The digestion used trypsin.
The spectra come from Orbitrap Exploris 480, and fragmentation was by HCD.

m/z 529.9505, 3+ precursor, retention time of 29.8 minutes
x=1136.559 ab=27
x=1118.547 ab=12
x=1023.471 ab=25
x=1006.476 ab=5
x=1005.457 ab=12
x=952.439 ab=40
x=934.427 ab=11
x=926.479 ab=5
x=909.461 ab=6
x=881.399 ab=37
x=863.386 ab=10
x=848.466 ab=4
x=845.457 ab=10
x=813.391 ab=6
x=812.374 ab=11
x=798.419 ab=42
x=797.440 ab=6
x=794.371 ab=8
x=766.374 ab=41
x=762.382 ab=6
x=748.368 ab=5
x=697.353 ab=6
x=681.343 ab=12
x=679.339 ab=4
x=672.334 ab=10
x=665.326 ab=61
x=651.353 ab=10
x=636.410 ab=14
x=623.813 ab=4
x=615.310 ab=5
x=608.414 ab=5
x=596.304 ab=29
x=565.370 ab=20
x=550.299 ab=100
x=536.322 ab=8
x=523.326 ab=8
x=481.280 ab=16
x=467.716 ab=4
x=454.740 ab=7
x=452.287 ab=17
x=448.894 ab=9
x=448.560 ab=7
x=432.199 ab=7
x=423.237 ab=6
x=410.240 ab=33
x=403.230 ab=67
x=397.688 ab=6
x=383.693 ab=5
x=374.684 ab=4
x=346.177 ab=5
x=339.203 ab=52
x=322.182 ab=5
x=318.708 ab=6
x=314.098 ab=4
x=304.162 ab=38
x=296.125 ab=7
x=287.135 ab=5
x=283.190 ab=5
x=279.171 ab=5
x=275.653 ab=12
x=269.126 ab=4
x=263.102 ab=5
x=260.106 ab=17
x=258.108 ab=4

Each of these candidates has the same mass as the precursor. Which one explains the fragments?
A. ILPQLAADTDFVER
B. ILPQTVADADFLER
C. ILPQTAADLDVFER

(A)

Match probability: 99%
Explained peaks:
internal-AAD: 258.108
internal-DF: 263.102
y4++: 275.653
y2-NH3: 287.135
y2: 304.162
internal-LPQ: 339.203
y6-H2O++: 374.684
y6++: 383.693
y3: 403.230
internal-PQLA: 410.240
y7-H2O++: 432.199
b4: 452.287
y8-H2O++: 467.716
internal-PQLAA: 481.280
y4: 550.299
b5: 565.370
internal-PQLAAD: 596.304
a6: 608.414
y11-H2O++: 623.813
b6: 636.410
y5: 665.326
y12-H2O++: 672.334
y12++: 681.343
y6-H2O: 748.368
y6: 766.374
y7-H2O: 863.386
y7: 881.399
y8-H2O: 934.427
y8: 952.439
y9-H2O: 1005.457
y9: 1023.471
y10-H2O: 1118.547
y10: 1136.559